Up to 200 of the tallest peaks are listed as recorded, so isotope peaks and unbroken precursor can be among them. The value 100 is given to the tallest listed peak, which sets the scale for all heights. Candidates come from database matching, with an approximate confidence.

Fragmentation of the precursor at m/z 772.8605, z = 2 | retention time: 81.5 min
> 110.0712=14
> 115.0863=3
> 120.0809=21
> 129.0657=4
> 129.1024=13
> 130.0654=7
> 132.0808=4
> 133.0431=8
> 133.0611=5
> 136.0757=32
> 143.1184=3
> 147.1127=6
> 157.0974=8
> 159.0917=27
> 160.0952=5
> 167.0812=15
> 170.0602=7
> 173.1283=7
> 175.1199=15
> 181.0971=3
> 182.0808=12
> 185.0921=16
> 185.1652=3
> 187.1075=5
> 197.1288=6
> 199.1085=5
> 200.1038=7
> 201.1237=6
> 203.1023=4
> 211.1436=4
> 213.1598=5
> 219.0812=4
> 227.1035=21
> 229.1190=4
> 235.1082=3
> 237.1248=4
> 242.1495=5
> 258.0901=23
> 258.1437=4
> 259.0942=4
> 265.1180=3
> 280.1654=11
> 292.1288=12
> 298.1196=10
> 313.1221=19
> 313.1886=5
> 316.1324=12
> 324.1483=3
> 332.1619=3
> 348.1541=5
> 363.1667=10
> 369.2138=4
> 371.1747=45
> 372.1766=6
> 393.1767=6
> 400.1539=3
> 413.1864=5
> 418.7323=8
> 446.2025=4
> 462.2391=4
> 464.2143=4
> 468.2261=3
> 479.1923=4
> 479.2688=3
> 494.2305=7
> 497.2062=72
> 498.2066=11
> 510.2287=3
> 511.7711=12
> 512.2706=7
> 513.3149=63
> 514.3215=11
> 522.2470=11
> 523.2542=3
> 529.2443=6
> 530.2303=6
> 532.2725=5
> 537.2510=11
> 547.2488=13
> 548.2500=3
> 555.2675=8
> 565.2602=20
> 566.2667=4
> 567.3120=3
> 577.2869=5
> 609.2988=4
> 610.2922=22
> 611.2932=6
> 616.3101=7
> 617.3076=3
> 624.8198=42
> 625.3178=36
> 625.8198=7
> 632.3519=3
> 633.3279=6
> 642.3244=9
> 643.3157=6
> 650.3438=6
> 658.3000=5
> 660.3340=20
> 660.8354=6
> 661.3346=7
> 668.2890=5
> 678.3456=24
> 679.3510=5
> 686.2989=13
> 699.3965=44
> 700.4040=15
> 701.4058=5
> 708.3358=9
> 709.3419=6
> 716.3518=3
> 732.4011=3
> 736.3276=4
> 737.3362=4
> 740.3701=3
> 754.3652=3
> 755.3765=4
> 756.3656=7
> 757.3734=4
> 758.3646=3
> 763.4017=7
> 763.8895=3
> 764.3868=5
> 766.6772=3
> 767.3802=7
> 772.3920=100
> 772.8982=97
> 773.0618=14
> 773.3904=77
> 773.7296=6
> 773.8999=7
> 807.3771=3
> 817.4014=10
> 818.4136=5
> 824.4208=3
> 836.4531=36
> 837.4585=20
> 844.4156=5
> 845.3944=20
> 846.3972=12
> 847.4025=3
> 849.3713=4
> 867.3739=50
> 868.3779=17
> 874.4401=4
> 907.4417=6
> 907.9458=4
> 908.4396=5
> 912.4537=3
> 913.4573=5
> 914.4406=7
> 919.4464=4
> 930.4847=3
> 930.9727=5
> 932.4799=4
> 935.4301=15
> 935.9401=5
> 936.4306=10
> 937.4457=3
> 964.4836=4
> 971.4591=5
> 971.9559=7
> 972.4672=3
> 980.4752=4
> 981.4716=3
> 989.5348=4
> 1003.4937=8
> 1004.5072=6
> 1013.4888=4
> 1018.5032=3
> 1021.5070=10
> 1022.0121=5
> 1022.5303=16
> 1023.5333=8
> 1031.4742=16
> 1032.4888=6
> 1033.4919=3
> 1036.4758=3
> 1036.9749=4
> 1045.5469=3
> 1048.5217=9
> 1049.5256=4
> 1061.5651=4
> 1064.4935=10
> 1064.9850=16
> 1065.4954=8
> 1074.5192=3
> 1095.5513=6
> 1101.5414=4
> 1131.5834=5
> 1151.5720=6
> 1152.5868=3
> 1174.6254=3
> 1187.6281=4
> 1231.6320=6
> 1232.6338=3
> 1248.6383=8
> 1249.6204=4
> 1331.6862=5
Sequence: TTYQALPC(cam)LPSMY - confident
Mass error: +0.9 ppm | Explained intensity: 28% | Bonds covered: 9 of 12 | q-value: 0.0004 | Protein's organism: Mus musculus
Peaks accounted for: [(182.0808, "y1"), (313.1221, "y2"), (400.1539, "y3"), (497.2062, "y4"), (610.2922, "y5"), (867.3739, "y7"), (203.1023, "b2"), (494.2305, "b4"), (565.2602, "b5"), (678.3456, "b6"), (935.4301, "b8"), (1048.5217, "b9"), (479.1923, "y4-H2O"), (849.3713, "y7-H2O"), (185.0921, "b2-H2O"), (348.1541, "b3-H2O"), (547.2488, "b5-H2O"), (660.3340, "b6-H2O"), (758.3646, "b7-NH3"), (1031.4742, "b9-NH3"), (298.1196, "internal PSM-H2O"), (313.1886, "internal QAL"), (316.1324, "internal PSM"), (363.1667, "internal YQA"), (371.1747, "internal LPC(cam)"), (393.1767, "internal TYQ"), (464.2143, "internal TYQA"), (468.2261, "internal PC(cam)LP"), (686.2989, "internal PC(cam)LPSM"), (133.0431, "imm C(cam)"), (136.0757, "imm Y"), (372.1766, "internal LPC(cam) M+1"), (498.2066, "y4 M+1"), (548.2500, "b5-H2O M+1"), (566.2667, "b5 M+1"), (611.2932, "y5 M+1"), (661.3346, "b6-H2O M+1"), (679.3510, "b6 M+1"), (868.3779, "y7 M+1"), (936.4306, "b8 M+1"), (1049.5256, "b9 M+1")]

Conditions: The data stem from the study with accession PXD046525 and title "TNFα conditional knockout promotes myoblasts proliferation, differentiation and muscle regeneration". Sampled organism(s): Mus musculus. The study asks how loss of TNFα in muscle affects myoblast differentiation and which proteins in the TNFα pathway change. Primary myoblasts from floxed control and TNFα conditional knockout mice were differentiated for 2 days, and their nuclear and cytoplasmic proteins were profiled separately. Conditions of this sample: material: primary myoblasts; genotype: floxed control (Tnf flox); time: 2 days differentiation; extract: cytoplasmic protein fraction. The protease here was trypsin. Tandem mass spectra were obtained on Orbitrap Exploris 480 by means of HCD fragmentation.